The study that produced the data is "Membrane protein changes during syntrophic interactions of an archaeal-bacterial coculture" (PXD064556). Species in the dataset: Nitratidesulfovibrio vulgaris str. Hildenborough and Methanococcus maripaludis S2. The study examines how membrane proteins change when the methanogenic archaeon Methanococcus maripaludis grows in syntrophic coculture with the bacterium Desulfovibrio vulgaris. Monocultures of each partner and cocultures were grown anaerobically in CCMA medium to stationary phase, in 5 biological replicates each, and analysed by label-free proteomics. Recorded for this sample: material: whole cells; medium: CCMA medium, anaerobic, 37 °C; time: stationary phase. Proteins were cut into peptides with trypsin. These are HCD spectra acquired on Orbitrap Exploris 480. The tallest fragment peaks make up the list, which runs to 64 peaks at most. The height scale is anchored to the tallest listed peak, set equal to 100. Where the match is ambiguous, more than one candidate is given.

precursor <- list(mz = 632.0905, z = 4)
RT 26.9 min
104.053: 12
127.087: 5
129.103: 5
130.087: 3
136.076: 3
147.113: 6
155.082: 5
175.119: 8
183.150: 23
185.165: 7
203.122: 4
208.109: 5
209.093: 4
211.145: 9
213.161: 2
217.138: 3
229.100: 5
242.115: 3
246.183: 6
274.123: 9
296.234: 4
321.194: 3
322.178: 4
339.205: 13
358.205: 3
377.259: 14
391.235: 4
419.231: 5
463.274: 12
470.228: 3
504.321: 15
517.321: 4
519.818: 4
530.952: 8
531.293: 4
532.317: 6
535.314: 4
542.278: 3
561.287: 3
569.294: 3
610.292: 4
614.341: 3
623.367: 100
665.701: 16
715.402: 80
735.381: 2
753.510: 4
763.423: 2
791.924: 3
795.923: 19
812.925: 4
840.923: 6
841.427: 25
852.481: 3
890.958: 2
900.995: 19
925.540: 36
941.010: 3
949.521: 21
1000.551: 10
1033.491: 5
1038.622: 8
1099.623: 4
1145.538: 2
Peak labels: 175.119 [y1], 753.510 [y6], 377.259 [y6^2+], 535.314 [y10^2+], 795.923 [y15^2+], 530.952 [y15^3+], 900.995 [y17^2+], 949.521 [y18^2+], 665.701 [y19^3+], 274.123 [b3], 941.010 [y18-NH3^2+], 242.115 [internal-SGP], 104.053 [imm. M]
Best match: AAMLSGPPPLPATHDGSGDIRPVLR
Confidence: good
Runners-up: none
Modified residues: none
Calculated monoisotopic mass: 2524.3220 Da
Matched intensity: 22%
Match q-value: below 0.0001
Probable second peptide in the scan: QPIPIPSGVEVK [z=2] - 147.113 [y1], 246.183 [y2], 339.205 [b3], 715.402 [y7], 925.540 [y9], 1038.622 [y10]